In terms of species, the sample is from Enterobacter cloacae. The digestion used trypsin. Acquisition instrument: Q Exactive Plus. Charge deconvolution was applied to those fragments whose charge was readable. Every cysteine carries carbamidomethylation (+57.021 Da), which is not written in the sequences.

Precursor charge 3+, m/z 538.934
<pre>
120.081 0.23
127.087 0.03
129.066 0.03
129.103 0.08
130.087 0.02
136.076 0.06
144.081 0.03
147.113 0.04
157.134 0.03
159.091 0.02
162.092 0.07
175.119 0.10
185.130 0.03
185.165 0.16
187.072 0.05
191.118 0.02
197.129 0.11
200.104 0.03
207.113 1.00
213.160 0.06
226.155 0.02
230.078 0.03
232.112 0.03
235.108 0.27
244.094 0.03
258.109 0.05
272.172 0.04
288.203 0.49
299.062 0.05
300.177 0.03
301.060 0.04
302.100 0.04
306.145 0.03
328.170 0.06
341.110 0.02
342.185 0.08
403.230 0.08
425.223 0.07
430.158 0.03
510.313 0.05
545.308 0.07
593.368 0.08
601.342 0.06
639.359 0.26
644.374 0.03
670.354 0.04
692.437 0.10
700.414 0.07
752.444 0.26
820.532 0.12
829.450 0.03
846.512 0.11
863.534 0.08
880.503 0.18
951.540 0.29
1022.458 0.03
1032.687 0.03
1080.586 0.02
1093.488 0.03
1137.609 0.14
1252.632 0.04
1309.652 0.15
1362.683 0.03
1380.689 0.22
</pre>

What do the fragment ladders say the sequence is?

The 3+ precursor ion, m/z 538.934, has neutral mass 1613.780 Da.

y series (read from the C-terminus; start 19.018, water plus a proton):
y1 175.119: +156.101 = R
y2 288.203: +113.084 = L/I
y3 403.230: +115.027 = D
y5 639.359: +236.129 = a mass that would fit H + V
y6 752.444: +113.085 = L/I
y7 880.503: +128.059 = Q
y8 951.540: +71.037 = A
y9 1080.586: +129.046 = E
y10 1137.609: +57.023 = G
y11 1252.632: +115.023 = D
y12 1309.652: +57.020 = G
y13 1380.689: +71.037 = A
The gap from the last y ion to the whole peptide (MH+) is 234.10, which corresponds to a mass that would fit A + Y, or F + S, or H + P

From a start of one proton (1.007), the b ions read from the N-terminal end:
b2 235.108: +234.101 = a mass that would fit A + Y, or F + S, or H + P
b3 306.145: +71.037 = A

Result: (234.101 Da)AGDGEAQL(236.129 Da)DLR, incomplete where a mass is shown. L = Leu or Ile.

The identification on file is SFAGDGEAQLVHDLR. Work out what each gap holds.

SF weighs 234.100, for the gap of 234.101.
VH weighs 236.127, for the gap of 236.129.
The peptide's calculated mass is 1613.780 Da.

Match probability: 0.99
Matched peaks:
* 120.081 = F immonium
* 129.066 = int. AG
* 175.119 = y1
* 185.165 = int. LV-28
* 187.072 = int. GE
* 200.104 = int. AQ
* 207.113 = a2
* 213.160 = int. LV
* 230.078 = int. GDG
* 235.108 = b2
* 244.094 = int. AGD
* 258.109 = int. GEA
* 288.203 = y2
* 302.100 = int. DGE
* 306.145 = b3
* 403.230 = y3
* 639.359 = y5
* 752.444 = y6
* 880.503 = y7
* 951.540 = y8
* 1080.586 = y9
* 1137.609 = y10
* 1252.632 = y11
* 1309.652 = y12
* 1362.683 = y13-18
* 1380.689 = y13